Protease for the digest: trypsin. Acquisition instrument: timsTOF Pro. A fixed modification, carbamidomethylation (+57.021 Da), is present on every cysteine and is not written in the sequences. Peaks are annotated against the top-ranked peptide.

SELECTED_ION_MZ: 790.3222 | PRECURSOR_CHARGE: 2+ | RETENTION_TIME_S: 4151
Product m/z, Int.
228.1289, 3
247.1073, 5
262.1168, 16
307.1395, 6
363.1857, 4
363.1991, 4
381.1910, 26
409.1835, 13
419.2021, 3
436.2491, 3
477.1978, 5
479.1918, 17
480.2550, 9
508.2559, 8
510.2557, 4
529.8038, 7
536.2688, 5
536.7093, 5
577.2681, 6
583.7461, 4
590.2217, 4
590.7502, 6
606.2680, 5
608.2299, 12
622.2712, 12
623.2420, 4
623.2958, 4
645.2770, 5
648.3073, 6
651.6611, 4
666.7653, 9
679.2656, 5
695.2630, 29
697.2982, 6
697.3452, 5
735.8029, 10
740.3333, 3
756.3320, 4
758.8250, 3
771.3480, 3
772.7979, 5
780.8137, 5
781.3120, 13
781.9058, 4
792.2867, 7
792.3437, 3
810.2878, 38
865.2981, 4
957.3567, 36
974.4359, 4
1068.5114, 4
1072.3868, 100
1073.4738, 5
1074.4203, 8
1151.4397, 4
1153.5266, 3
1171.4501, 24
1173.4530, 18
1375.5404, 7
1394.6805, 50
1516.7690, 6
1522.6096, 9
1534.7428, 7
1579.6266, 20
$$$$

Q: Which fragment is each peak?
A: {"y2 +CK": 307.1395, "y4 +GD": 479.1918, "y5 +E": 608.2299, "y6 +S": 695.2630, "y7 +D": 810.2878, "y8 +F": 957.3567, "y9 +D": 1072.3868, "y10 +V": 1171.4501, "y12 +GF": 1375.5404, "y13 +F": 1522.6096, "b3 +GFG": 262.1168, "b4 +F": 409.1835, "b5 +V": 508.2559, "y5-H2O": 590.2217, "y7-H2O": 792.2867, "y12-H2O^2": 679.2656, "a4": 381.1910, "a5": 480.2550, "precursor-H2O^2": 781.3120, "precursor": 1579.6266, "int. VDFD": 477.1978}

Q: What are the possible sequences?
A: GFGFVDFDSEGDCK
Confidence: 99%
Not ruled out: nothing close

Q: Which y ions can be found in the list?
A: y2, y4, y5, y6, y7, y8, y9, y10, y12 and y13.